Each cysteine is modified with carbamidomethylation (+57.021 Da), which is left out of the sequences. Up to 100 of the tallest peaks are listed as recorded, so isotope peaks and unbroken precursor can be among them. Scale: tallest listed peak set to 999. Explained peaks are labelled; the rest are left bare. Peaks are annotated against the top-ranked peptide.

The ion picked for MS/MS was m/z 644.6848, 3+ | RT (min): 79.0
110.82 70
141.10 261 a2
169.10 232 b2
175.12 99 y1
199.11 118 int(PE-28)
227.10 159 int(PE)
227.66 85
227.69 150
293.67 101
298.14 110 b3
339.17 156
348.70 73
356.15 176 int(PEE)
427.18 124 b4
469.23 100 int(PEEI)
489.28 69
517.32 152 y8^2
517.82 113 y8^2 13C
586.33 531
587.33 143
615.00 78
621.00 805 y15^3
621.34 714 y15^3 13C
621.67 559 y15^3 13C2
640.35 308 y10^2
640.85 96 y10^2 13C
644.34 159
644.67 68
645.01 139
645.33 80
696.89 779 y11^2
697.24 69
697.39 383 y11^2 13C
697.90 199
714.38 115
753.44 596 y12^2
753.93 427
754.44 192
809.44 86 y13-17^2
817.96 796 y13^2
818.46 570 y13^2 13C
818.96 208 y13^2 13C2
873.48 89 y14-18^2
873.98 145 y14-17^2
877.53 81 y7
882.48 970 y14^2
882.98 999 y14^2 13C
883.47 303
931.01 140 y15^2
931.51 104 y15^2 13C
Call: APEEIIMDRPFLFVVR - 99%
Theoretical neutral mass: 1931.0339 Da | Cleavages seen: 9 of 15 | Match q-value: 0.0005 | Cleavage: one end was not made by the enzyme | Order taken from the database: M7-D8, P10-V15

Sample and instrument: Taxon: Homo sapiens. Conditions of this sample: material: colon biopsy tissue; clinical group: severe ulcerative colitis; treatment: none (no infliximab history). Digestion enzyme: trypsin. For these measurements the instrument was Orbitrap Exploris 480 and fragmentation was done by HCD.